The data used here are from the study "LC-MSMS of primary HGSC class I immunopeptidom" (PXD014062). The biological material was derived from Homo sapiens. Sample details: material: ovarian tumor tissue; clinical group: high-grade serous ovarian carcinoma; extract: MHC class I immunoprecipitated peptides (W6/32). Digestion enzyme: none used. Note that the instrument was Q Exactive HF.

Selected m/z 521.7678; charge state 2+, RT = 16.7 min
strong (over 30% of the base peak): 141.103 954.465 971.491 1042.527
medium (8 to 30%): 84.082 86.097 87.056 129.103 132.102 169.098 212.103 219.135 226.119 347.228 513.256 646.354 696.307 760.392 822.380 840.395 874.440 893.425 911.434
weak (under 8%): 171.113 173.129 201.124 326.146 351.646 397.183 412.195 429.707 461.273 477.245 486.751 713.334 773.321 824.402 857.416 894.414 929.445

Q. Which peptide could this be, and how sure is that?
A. APNNGQNKSL - firm

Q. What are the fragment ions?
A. y9 971.491, precursor 1042.527, y9-NH3 954.465, a2 141.103, y8 874.440, y2 219.135, b2 169.098, imm N 87.056, precursor-NH3^2 513.256, y6 646.354, y7 760.392, b9-H2O 893.425, internal PN 212.103, y1 132.102, imm L/I 86.097, b9 911.434, imm K-NH3 84.082, y3 347.228, b7 696.307, y2-H2O 201.124, y8-NH3 857.416, b4 397.183, b8 824.402, b9-NH3 894.414, y4 461.273, internal PNN 326.146, y9-H2O^2 477.245

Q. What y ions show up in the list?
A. y1, y2, y3, y4, y6, y7, y8 and y9.

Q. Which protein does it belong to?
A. REST corepressor 1 (RCOR1, Q9UKL0), residues 64 to 73.